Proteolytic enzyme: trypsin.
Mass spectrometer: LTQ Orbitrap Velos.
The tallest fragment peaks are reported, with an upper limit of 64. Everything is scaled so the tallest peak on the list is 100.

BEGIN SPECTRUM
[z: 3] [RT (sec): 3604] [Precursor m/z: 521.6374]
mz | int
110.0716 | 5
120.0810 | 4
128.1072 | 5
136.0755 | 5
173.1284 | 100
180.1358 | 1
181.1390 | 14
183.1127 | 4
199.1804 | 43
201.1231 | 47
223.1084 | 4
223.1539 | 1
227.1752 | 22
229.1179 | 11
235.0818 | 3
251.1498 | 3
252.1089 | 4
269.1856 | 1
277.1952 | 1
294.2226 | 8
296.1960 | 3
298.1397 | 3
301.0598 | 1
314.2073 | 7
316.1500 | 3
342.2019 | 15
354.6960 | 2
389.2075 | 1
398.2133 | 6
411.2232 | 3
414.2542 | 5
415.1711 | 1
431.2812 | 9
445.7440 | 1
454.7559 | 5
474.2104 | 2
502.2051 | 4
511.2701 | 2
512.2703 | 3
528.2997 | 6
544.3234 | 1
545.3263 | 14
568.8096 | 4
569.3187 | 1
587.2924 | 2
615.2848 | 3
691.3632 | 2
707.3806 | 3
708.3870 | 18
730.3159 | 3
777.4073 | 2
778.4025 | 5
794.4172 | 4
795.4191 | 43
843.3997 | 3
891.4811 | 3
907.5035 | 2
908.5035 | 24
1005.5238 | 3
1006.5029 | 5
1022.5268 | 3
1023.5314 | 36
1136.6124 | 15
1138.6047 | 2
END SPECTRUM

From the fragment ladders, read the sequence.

Converting the precursor at m/z 521.6374 (3+) to neutral mass gives 1561.890 Da.

y fragments, read from the C-terminus, starting with one water and one proton (19.018):
y1 181.1390: +162.1212 = R(+6.02)
y2 294.2226: +113.0836 = L/I
y3 431.2812: +137.0586 = H
y4 545.3263: +114.0451 = N
y5 708.3870: +163.0607 = Y
y6 795.4191: +87.0321 = S
y7 908.5035: +113.0844 = L/I
y8 1023.5314: +115.0279 = D
y9 1136.6124: +113.0810 = L/I
Between the last y ion and the whole peptide (MH+): 426.29 = a stretch that the mass alone does not identify

Start at 1.007 (a proton) and follow the b series from the N-terminus:
b2 201.1231: +200.1158 = a gap (could be L/I + S, or T + V, in either order)
b3 314.2073: +113.0842 = L/I

b 314.2073 plus y 1136.6124 differs from the neutral mass plus two protons by 113.09 = L/I

What the steps support is [200.1158 Da]LLLDLSYNHLR(+6.02); they leave the rest open. Each L may be isoleucine.

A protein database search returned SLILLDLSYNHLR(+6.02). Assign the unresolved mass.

SL accounts for the 200.1158 gap (calc. 200.116).
Peptide mass: 1561.892 Da (calculated).

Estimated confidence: near certain
Fragment ions:
y1	181.1390
y2	294.2226
y3	431.2812
y4	545.3263
y5	708.3870
y5^2	354.6960
y6	795.4191
y6^2	398.2133
y7	908.5035
y7^2	454.7559
y8	1023.5314
y8^2	512.2703
y9	1136.6124
y9^2	568.8096
b2	201.1231
b3	314.2073
y2-17	277.1952
y3-17	414.2542
y4-17	528.2997
y5-17	691.3632
y6-18	777.4073
y6-18^2	389.2075
y7-17	891.4811
y8-18	1005.5238
y8-17	1006.5029
b2-18	183.1127
b3-18	296.1960
a2	173.1284
internal LI-28	199.1804
internal HL-28	223.1539
internal LI	227.1752
internal LD	229.1179
internal HL	251.1498
internal NH	252.1089
internal DLS-18	298.1397
internal DLS	316.1500
internal LLD	342.2019
internal YNH	415.1711
internal SYNH	502.2051
immonium H	110.0716
immonium Y	136.0755